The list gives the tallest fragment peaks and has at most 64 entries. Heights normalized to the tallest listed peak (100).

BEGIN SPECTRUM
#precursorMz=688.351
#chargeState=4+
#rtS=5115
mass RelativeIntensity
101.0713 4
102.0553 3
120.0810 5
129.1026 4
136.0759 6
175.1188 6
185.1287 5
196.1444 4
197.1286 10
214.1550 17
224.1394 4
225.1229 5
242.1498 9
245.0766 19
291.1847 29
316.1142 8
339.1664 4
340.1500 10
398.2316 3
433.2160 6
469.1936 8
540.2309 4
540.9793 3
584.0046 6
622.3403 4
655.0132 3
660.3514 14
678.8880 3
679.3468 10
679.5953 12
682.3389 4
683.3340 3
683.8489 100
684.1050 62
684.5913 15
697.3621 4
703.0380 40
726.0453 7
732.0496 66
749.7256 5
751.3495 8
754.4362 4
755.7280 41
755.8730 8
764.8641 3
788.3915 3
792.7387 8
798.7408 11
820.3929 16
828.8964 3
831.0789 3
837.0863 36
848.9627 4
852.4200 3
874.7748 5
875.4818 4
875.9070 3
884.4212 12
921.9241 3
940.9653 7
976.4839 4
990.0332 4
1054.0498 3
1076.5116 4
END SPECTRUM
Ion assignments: 175.1188 y1; 291.1847 y4++; 398.2316 y6++; 754.4362 y12++; 540.9793 y13+++; 875.4818 y14++; 584.0046 y14+++; 622.3403 y15+++; 990.0332 y16++; 660.3514 y16+++; 1054.0498 y18++; 703.0380 y18+++; 732.0496 y19+++; 755.7280 y20+++; 798.7408 y21+++; 837.0863 y22+++; 874.7748 y23+++; 242.1498 b2; 224.1394 b2-H2O; 225.1229 b2-NH3; 339.1664 b3-H2O; 340.1500 b3-NH3; 469.1936 b4-NH3; 540.2309 b5-NH3; 1076.5116 b20-H2O++; 101.0713 a1; 214.1550 a2; 683.8489 precursor-H2O++++; 684.1050 precursor-NH3++++; 245.0766 int DE; 316.1142 int DEA; 102.0553 imm(E)
Putative IDs:
- QLDEASGANDEIVQLRSEVDHLRR | 99%
Modified residues: none
Matched intensity: 73%
Protein match: Citron Rho-interacting kinase (CIT, O14578)
Neutral mass: 2749.375 Da
Stretches of unproven order: G7-A8, V13-E18, V19-D20, H21-R23

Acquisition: The sample was sourced from Homo sapiens. The protease here was trypsin. How were the ions fragmented? By HCD.